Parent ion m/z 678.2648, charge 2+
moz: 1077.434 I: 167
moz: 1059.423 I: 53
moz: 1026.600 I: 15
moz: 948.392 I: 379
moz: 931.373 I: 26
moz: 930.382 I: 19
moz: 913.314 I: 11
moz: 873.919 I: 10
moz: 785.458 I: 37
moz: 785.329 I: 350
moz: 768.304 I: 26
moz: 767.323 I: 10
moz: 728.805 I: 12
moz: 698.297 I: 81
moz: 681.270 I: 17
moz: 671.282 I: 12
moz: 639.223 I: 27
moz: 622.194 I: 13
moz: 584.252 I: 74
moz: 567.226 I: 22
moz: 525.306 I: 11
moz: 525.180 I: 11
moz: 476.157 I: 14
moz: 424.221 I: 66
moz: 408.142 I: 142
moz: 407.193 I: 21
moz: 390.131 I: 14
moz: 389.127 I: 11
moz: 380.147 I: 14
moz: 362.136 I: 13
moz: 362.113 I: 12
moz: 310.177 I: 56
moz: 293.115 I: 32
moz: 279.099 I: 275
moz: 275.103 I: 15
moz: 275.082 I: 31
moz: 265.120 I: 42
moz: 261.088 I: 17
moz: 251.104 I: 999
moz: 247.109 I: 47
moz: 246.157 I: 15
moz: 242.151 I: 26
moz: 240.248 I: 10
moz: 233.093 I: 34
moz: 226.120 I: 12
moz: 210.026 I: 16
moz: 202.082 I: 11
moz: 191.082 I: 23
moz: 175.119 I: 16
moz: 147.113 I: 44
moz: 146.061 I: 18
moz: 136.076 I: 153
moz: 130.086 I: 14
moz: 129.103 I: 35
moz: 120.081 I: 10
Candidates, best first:
* DYEYSNC[+57.0215]NYK - 0.99
Formula: C58H78N14O22S
Calculated monoisotopic mass: 1354.5136 Da
Precursor mass error: +1.1 ppm
Bonds covered: 8 of 9
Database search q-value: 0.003
Protein: Histone-lysine N-methyltransferase SETD5 (SETD5, Q9C0A6)
Residues: 390-399
Organism: Homo sapiens
Measured neutral mass: 1354.515 Da
Cleavage: one end was not made by the enzyme
Fragment ions: 147.113 -> y1, 310.177 -> y2, 424.221 -> y3, 584.252 -> y4, 698.297 -> y5, 785.329 -> y6, 948.392 -> y7, 1077.434 -> y8, 279.099 -> b2, 408.142 -> b3, 129.103 -> y1-H2O, 130.086 -> y1-NH3, 407.193 -> y3-NH3, 567.226 -> y4-NH3, 681.270 -> y5-NH3, 767.323 -> y6-H2O, 768.304 -> y6-NH3, 930.382 -> y7-H2O, 931.373 -> y7-NH3, 1059.423 -> y8-H2O, 261.088 -> b2-H2O, 390.131 -> b3-H2O, 251.104 -> a2, 380.147 -> a3, 202.082 -> int(SN), 265.120 -> int(YE-CO), 275.082 -> int(NC[+57.0215]), 275.103 -> int(YE-H2O), 293.115 -> int(YE), 362.113 -> int(SNC[+57.0215]), 389.127 -> int(NC[+57.0215]N), 476.157 -> int(SNC[+57.0215]N), 525.180 -> int(YSNC[+57.0215]), 136.076 -> immonium Y

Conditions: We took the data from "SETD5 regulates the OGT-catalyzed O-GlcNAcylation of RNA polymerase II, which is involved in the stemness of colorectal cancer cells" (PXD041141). Species: Homo sapiens. The sample: strain: HEK293T; material: cells, anti-FLAG immunoprecipitate (SETD5 gel band); genotype: Flag-SETD5 and OGT overexpression; treatment: Thiamet-G (OGA inhibitor); extract: anti-FLAG immunoprecipitation, in-gel tryptic digest. Enzymatic digestion was performed using trypsin. Spectra were acquired by HCD fragmentation; the instrument was Orbitrap Fusion Lumos.